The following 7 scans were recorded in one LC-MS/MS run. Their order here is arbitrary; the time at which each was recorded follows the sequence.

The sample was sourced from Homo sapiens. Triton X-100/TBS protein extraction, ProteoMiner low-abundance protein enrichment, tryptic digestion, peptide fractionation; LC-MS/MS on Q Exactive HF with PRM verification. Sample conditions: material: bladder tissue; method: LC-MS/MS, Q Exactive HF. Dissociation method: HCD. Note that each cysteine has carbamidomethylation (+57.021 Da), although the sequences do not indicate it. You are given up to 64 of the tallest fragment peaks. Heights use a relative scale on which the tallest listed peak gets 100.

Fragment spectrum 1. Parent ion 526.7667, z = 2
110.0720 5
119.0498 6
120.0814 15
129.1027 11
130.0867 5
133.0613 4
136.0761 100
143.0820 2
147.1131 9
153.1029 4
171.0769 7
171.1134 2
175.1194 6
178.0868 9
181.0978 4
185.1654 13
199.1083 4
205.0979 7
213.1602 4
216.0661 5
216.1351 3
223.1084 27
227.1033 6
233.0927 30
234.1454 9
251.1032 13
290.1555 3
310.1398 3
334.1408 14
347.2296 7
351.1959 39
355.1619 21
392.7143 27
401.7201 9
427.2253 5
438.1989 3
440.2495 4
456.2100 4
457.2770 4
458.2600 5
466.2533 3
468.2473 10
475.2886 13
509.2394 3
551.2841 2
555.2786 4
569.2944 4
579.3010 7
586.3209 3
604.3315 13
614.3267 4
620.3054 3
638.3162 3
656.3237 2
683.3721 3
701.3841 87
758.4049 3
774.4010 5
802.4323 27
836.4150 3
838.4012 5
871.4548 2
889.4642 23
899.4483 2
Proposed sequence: YSTPEQLSK - near certain
Annotated peaks: 136.0761 = imm Y; 701.3841 = y6; 351.1959 = y6^2+; 233.0927 = b2-H2O; 223.1084 = a2; 802.4323 = y7; 392.7143 = y7-H2O^2+; 889.4642 = y8; 355.1619 = int(PEQ); 334.1408 = b3-H2O; 604.3315 = y5; 475.2886 = y4; 251.1032 = b2; 129.1027 = y1-H2O; 468.2473 = int(PEQL); 234.1454 = y2; 147.1131 = y1; 401.7201 = y7^2+; 347.2296 = y3; 227.1033 = int(PE); 458.2600 = y4-NH3; 130.0867 = y1-NH3; 457.2770 = y4-H2O; 181.0978 = int(TP-H2O); 456.2100 = int(TPEQ); 199.1083 = int(TP); 555.2786 = int(PEQLS); 586.3209 = y5-H2O; 683.3721 = y6-H2O; 216.1351 = y2-H2O; 871.4548 = y8-H2O; 171.1134 = int(TP-CO)
RT: 31.2 min

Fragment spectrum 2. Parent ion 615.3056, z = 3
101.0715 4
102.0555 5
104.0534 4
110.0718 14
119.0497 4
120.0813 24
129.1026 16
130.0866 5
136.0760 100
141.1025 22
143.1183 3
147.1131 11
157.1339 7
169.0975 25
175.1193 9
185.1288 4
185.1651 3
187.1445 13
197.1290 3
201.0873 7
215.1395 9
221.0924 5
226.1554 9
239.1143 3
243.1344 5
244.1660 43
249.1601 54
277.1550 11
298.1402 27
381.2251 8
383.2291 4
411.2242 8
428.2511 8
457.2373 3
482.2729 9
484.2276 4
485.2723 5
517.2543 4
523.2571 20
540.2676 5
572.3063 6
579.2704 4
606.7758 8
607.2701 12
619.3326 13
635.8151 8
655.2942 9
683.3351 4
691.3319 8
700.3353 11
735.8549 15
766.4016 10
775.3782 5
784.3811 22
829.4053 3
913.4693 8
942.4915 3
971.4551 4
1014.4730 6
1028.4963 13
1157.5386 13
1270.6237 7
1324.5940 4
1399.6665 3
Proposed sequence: IYPAELEDFFHTHPK - near certain
Annotated peaks: 136.0760 = imm Y; 249.1601 = a2; 244.1660 = y2; 298.1402 = int(PAE); 169.0975 = int(PA); 120.0813 = imm F; 141.1025 = int(PA-CO); 784.3811 = y13^2+; 523.2571 = y13^3+; 129.1026 = y1-H2O; 735.8549 = y12^2+; 110.0718 = imm H; 1028.4963 = y8; 619.3326 = y5; 1157.5386 = y9; 700.3353 = y11^2+; 147.1131 = y1; 277.1550 = b2; 766.4016 = y6; 655.2942 = int(PAELED); 226.1554 = y2-H2O; 482.2729 = y4; 215.1395 = int(EL-CO); 635.8151 = y10^2+; 381.2251 = y3; 411.2242 = int(PAEL); 913.4693 = y7; 691.3319 = y11-H2O^2+; 1270.6237 = y10; 201.0873 = int(AE); 775.3782 = y13-H2O^2+; 130.0866 = y1-NH3; 243.1344 = int(EL); 540.2676 = int(PAELE); 102.0555 = imm E; 579.2704 = y9^2+; 239.1143 = int(HT); 457.2373 = y7^2+; 1399.6665 = y11
RT: 79.3 min

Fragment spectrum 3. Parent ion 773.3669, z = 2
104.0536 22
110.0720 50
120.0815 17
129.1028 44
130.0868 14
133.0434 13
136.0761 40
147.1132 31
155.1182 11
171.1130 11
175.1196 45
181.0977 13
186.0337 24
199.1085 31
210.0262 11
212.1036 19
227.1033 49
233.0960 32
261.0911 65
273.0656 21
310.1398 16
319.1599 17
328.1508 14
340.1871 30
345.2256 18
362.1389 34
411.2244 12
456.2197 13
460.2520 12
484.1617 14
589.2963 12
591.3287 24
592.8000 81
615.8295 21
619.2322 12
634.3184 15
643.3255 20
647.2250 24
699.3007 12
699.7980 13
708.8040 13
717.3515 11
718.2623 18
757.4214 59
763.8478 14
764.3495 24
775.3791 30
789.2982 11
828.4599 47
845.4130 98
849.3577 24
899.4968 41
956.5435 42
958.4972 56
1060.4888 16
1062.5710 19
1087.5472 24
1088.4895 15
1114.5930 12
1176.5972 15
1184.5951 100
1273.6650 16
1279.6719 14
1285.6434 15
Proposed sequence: METPELAGQEDAVR - near certain
Annotated peaks: 1184.5951 = y11; 845.4130 = y8; 592.8000 = y11^2+; 261.0911 = b2; 958.4972 = y9; 175.1196 = y1; 362.1389 = b3; 233.0960 = a2; 340.1871 = int(PEL); 1087.5472 = y10; 104.0536 = imm M; 643.3255 = y12^2+; 345.2256 = y3; 310.1398 = int(ETP-H2O); 634.3184 = y12-H2O^2+; 1285.6434 = y12; 328.1508 = int(ETP); 589.2963 = y5; 460.2520 = y4; 411.2244 = int(PELA); 717.3515 = y6
RT: 45.2 min

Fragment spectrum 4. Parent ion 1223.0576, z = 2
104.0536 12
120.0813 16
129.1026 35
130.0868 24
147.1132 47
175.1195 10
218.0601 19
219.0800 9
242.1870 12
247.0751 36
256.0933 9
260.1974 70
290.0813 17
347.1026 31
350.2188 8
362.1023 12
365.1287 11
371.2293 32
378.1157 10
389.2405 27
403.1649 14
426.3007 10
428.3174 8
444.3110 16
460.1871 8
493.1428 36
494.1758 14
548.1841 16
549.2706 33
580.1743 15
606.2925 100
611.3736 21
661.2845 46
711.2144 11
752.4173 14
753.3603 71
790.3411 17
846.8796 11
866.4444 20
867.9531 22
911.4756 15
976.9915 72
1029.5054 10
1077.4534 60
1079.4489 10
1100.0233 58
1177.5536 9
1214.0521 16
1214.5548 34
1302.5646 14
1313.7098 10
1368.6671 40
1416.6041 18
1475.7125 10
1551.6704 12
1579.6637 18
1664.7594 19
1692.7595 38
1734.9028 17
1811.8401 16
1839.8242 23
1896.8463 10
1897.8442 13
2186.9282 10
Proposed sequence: MDMDMSPLRPQNYLFGCELK - near certain
Annotated peaks: 606.2925 = y5; 976.9915 = y16^2+; 753.3603 = y6; 260.1974 = y2; 1077.4534 = b9; 1100.0233 = y18^2+; 147.1132 = y1; 1368.6671 = y11; 1692.7595 = b14; 493.1428 = b4; 247.0751 = b2; 129.1026 = y1-H2O; 1214.5548 = p-NH3^2+; 549.2706 = y4; 371.2293 = y3-H2O; 347.1026 = int(GCE); 389.2405 = y3; 130.0868 = y1-NH3; 1839.8242 = b15; 867.9531 = y14^2+; 866.4444 = y7; 218.0601 = int(GC); 1664.7594 = a14; 1416.6041 = b12; 1579.6637 = b13; 790.3411 = b13^2+; 290.0813 = int(CE); 1734.9028 = y14; 120.0813 = imm F; 1214.0521 = p-H2O^2+; 1811.8401 = a15; 911.4756 = y15^2+; 403.1649 = int(CEL); 1302.5646 = b11; 1897.8442 = b16 isotope; 1551.6704 = a13; 362.1023 = int(DMD); 242.1870 = y2-H2O; 104.0536 = imm M; 365.1287 = int(FGC); 846.8796 = b14^2+; 711.2144 = b6; 1896.8463 = b16; 1029.5054 = y8; 378.1157 = b3; 219.0800 = a2; 460.1871 = int(GCEL)
RT: 90.7 min

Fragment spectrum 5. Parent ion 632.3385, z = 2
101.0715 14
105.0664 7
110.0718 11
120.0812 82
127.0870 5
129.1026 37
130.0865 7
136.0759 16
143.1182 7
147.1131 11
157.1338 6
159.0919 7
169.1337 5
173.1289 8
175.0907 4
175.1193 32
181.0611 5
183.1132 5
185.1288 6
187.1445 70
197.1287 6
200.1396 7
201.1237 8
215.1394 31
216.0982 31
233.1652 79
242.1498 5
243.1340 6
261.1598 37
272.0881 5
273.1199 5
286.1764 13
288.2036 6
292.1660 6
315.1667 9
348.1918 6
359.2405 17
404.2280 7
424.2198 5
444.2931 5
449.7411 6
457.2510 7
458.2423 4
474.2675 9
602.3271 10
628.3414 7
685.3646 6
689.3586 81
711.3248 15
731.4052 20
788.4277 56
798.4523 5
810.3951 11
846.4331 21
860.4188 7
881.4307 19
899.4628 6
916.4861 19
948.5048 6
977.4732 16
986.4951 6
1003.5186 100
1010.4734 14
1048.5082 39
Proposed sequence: FLSQVSQDALR - near certain
Annotated peaks: 1003.5186 = y9; 120.0812 = imm F; 689.3586 = y6; 233.1652 = a2; 788.4277 = y7; 261.1598 = b2; 175.1193 = y1; 216.0982 = int(SQ); 916.4861 = y8; 359.2405 = y3; 101.0715 = imm Q; 602.3271 = y5; 474.2675 = y4; 315.1667 = int(SQV); 201.1237 = int(LS); 173.1289 = int(LS-CO); 899.4628 = y8-NH3; 986.4951 = y9-NH3; 157.1338 = int(AL-CO); 185.1288 = int(AL); 288.2036 = y2; 348.1918 = b3; 449.7411 = y8-H2O^2+; 183.1132 = int(LS-H2O); 458.2423 = b4-H2O
RT: 50.6 min

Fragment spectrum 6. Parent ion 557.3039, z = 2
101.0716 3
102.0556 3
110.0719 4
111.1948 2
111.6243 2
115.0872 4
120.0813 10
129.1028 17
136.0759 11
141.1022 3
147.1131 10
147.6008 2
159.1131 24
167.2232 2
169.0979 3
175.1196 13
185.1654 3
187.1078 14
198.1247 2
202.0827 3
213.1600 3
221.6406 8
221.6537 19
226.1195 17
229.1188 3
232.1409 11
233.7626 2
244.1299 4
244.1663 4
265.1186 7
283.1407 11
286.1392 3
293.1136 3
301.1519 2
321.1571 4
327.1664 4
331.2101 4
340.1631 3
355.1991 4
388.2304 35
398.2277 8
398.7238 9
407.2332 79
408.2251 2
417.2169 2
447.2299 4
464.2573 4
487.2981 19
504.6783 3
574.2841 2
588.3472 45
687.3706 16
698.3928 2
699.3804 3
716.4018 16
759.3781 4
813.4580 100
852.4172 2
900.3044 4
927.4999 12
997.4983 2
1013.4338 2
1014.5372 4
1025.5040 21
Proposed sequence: VSNPQTVGVGR - near certain
Annotated peaks: 813.4580 = y8; 407.2332 = y8^2+; 588.3472 = y6; 388.2304 = y4; 159.1131 = a2; 487.2981 = y5; 226.1195 = int(PQ); 716.4018 = y7; 187.1078 = b2; 175.1196 = y1; 927.4999 = y9; 283.1407 = b3-H2O; 232.1409 = y2; 398.7238 = y8-NH3^2+; 398.2277 = y8-H2O^2+; 464.2573 = y9^2+; 331.2101 = y3; 327.1664 = int(PQT); 1014.5372 = y10; 202.0827 = int(SN); 699.3804 = y7-NH3; 169.0979 = b2-H2O; 340.1631 = int(NPQ); 101.0716 = imm Q; 301.1519 = b3; 997.4983 = y10-NH3; 198.1247 = int(PQ-CO); 698.3928 = y7-H2O
RT: 25.3 min

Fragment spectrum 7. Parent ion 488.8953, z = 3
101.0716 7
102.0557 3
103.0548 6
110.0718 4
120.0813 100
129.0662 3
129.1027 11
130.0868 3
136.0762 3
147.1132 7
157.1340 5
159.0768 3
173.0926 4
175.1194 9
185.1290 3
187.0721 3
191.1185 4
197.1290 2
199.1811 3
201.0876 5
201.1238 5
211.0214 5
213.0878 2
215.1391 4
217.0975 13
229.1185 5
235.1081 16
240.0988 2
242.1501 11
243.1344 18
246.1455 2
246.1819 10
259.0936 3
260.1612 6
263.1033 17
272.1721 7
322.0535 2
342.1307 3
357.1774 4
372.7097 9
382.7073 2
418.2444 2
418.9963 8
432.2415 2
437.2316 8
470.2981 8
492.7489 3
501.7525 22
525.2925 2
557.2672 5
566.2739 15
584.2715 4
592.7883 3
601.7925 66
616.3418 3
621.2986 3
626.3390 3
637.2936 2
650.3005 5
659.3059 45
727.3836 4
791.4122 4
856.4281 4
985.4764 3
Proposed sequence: FDAEEETTNRPR - near certain
Annotated peaks: 120.0813 = imm F; 601.7925 = y10^2+; 659.3059 = y11^2+; 501.7525 = y8^2+; 263.1033 = b2; 235.1081 = a2; 566.2739 = y9^2+; 175.1194 = y1; 372.7097 = y6^2+; 437.2316 = y7^2+; 272.1721 = y2; 650.3005 = y11-H2O^2+; 557.2672 = y9-H2O^2+; 201.0876 = int(AE); 727.3836 = y6-NH3; 173.0926 = int(AE-CO); 856.4281 = y7-NH3; 102.0557 = imm E; 626.3390 = y5-NH3; 159.0768 = int(DA-CO); 985.4764 = y8-NH3; 592.7883 = y10-H2O^2+; 492.7489 = y8-H2O^2+; 187.0721 = int(DA); 259.0936 = int(EE); 525.2925 = y4-NH3
RT: 27.5 min